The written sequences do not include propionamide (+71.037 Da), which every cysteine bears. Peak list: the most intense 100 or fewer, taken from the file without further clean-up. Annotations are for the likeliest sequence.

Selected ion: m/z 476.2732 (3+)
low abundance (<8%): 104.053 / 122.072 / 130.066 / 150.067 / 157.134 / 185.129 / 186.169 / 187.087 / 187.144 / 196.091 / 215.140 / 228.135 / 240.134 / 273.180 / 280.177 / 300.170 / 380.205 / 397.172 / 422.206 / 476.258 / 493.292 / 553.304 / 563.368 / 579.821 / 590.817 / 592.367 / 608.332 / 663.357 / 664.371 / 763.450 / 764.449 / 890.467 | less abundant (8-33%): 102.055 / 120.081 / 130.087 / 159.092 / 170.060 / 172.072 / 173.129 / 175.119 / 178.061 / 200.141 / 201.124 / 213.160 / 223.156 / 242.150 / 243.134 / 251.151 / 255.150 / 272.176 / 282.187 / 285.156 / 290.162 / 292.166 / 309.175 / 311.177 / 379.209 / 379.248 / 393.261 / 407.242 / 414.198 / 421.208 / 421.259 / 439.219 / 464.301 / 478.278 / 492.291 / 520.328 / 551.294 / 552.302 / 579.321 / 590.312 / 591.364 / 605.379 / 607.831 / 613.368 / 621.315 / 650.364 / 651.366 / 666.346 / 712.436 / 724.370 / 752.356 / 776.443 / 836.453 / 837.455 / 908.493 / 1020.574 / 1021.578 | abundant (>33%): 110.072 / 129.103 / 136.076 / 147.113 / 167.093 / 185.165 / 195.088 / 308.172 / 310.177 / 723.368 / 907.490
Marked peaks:
- y1 +K, 147.113
- y2 +Y, 310.177
- y3 +E, 439.219
- y4 +L, 552.302
- y5 +N, 666.346
- y6 +G, 723.368
- y7 +L, 836.453
- y8 +A, 907.490
- y9 +L, 1020.574
- y10^2 +H, 579.321
- y11^2 +G, 607.831
- y12^2 +I, 664.371
- b2 +VI, 213.160
- b4 +GH, 407.242
- b5 +L, 520.328
- b6 +A, 591.364
- y1-18, 129.103
- y1-17, 130.087
- y2-18, 292.166
- y3-18, 421.208
- y8-17, 890.467
- a2, 185.165
- a4, 379.248
- a6, 563.368
- internal ALG, 242.150
- internal LGN, 285.156
- internal IGH, 308.172
- internal GHLA, 379.209
- internal GNLE, 414.198
- internal IGHL, 421.259
- imm E, 102.055
- imm H, 110.072
- imm Y, 136.076
- a2+i, 186.169
- internal IGH+i, 309.175
- y2+i, 311.177
- y4+i, 553.304
- y10^2+i, 579.821
- b6+i, 592.367
- y11^2+i, 608.332
- y6+i, 724.370
- y7+i, 837.455
- y8+i, 908.493
- y9+i, 1021.578
Top candidate: VIGHLALGNLEYK (confident, 99%)
Precursor mass error: -0.2 ppm
Share of listed intensity explained: 57%
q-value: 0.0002
Residues whose order the peaks leave open: none

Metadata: Digestion: trypsin. The mass spectrometer used for acquisition was Q Exactive.